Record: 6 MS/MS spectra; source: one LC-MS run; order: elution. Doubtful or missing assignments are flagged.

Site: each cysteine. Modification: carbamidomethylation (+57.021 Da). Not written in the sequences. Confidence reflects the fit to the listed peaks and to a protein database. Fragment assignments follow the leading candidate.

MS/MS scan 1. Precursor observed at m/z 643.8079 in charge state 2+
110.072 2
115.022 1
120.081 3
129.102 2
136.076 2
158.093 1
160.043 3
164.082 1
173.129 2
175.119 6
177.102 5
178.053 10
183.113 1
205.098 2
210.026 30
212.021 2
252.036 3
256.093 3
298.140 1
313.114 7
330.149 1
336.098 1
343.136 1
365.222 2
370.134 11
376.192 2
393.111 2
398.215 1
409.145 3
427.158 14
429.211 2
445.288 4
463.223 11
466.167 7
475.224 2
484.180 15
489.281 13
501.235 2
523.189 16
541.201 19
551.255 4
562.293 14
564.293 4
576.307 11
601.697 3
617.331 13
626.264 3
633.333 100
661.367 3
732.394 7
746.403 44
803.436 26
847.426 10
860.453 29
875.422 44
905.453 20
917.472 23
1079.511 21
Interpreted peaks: -
Possible peptides: no confident match

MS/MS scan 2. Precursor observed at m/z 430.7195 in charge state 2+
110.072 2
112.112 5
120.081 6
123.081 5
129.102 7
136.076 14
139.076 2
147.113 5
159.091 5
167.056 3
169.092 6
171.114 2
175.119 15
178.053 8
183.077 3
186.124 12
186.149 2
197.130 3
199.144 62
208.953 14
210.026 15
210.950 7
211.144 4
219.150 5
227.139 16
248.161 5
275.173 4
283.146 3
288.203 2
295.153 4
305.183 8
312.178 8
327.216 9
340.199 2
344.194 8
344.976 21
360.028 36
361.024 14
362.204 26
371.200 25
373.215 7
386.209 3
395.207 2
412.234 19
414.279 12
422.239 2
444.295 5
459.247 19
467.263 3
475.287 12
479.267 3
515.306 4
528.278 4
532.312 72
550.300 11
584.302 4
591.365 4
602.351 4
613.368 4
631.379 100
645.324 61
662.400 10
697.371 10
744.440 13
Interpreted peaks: 147.113 y1+; 275.173 y3+; 422.239 y4+; 479.267 y5+; 550.300 y6+; 697.371 y7+; 129.102 y1-H2O+; 283.146 a2+; 120.081 imm. F; 136.076 imm. Y
Possible peptides:
1) YFAGFGAK (90%)

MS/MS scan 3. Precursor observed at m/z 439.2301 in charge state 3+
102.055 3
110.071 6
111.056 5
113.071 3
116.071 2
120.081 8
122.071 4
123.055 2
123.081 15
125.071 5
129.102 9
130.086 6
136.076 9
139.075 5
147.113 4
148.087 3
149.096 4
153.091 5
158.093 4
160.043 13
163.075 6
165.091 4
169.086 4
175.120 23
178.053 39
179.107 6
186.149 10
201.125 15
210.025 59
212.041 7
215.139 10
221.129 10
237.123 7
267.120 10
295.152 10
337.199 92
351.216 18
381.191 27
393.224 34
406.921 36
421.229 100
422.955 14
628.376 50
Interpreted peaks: -
Possible peptides: none found

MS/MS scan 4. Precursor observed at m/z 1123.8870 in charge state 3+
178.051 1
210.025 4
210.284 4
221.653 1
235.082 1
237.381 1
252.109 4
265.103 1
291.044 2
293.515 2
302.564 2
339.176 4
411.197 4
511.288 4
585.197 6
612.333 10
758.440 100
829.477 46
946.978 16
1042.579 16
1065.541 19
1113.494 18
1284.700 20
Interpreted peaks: -
Possible peptides: unassigned

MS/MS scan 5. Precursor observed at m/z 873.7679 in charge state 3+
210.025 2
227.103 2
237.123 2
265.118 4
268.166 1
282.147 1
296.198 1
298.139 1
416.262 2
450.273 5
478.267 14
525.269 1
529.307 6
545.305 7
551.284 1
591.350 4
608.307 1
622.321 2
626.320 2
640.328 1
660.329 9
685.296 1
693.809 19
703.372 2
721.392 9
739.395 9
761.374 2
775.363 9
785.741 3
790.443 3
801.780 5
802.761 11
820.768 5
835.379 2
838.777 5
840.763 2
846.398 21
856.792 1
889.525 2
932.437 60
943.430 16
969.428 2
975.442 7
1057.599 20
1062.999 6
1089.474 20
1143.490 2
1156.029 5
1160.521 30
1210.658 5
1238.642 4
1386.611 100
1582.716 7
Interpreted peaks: -
Possible peptides: no confident match

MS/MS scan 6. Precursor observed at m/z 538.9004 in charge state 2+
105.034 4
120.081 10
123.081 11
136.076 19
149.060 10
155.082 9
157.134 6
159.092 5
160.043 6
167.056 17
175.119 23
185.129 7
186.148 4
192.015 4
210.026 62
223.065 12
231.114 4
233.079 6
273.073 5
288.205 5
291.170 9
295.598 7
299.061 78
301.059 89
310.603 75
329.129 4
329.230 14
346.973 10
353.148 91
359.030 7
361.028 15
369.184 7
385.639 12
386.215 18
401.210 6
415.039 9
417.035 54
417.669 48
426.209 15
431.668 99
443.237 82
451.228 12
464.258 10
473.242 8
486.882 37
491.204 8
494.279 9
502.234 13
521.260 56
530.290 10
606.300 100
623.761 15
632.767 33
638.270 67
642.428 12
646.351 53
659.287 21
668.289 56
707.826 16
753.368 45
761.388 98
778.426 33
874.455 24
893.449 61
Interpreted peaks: -
Possible peptides: unknown

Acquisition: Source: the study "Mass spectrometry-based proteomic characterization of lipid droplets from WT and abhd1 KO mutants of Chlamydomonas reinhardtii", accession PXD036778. Source species: Chlamydomonas reinhardtii. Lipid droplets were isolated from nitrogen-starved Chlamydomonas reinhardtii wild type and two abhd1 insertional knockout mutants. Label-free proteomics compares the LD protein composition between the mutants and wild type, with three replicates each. Recorded for this sample: material: isolated lipid droplets; treatment: nitrogen starvation; genotype: abhd1-1 knockout. The protease here was trypsin. Spectrometer: Q Exactive HF.